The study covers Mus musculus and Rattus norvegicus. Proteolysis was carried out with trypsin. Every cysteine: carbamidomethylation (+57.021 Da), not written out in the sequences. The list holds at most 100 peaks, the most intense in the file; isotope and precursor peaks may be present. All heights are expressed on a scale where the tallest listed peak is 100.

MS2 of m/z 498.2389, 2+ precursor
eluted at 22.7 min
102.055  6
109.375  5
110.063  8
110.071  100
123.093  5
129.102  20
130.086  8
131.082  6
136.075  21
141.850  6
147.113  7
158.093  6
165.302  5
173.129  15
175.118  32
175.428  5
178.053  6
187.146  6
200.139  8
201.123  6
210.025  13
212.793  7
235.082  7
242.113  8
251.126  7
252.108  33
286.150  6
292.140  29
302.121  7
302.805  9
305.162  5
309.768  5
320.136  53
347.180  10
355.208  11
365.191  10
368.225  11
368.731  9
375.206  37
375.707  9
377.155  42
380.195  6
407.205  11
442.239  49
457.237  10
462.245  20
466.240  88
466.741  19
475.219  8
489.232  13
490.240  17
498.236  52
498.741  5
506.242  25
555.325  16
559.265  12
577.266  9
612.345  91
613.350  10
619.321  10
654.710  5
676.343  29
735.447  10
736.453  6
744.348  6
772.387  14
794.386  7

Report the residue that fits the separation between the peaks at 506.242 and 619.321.
The spacing of 113.079 matches leucine or isoleucine (L/I), whose residue mass is 113.084.

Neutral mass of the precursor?
The expression (m/z − 1.00728) × 2 evaluates to 994.463 Da.

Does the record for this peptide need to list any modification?
Yes, namely cyclisation to pyroglutamate on the N-terminus and oxidation on M8.

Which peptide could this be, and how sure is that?
[-17.0265]-QAHGISPM[+15.9949]R
Assignment confidence: 99%

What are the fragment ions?
110.071 = H immonium; 158.093 = y1-NH3; 175.118 = y1; 292.140 = a3; 302.121 = b3-H2O; 320.136 = b3; 355.208 = y3-CH4SO; 375.206 = y7-CH4SO++; 375.707 = y7-CH4SO++ 13C; 377.155 = b4; 407.205 = y7++; 442.239 = y4-CH4SO; 462.245 = a5; 466.240 = precursor-CH4SO++; 466.741 = precursor-CH4SO++ 13C; 489.232 = precursor-H2O++; 490.240 = b5; 498.236 = precursor++; 498.741 = precursor++ 13C; 506.242 = y4; 555.325 = y5-CH4SO; 559.265 = b6-H2O; 577.266 = b6; 612.345 = y6-CH4SO; 613.350 = y6-CH4SO 13C; 619.321 = y5; 676.343 = y6

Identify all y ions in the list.
y1, y4, y5, y6 and y7.

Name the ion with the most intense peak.
The ion at m/z 110.071 is H immonium, corresponding to the immonium ion of histidine.

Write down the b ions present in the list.
b3, b4, b5 and b6.